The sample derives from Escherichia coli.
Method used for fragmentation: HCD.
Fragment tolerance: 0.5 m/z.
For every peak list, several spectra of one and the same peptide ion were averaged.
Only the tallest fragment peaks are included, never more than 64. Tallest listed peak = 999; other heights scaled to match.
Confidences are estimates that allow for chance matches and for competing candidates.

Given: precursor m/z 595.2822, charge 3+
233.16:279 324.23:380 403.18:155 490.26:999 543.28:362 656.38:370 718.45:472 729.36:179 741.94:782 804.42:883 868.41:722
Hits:
1. VNIC[+57.0215]YFALSPEDEAR: uncertain
Peak annotations:
mz,ion
490.26,y4
729.36,y12^2
868.41,b7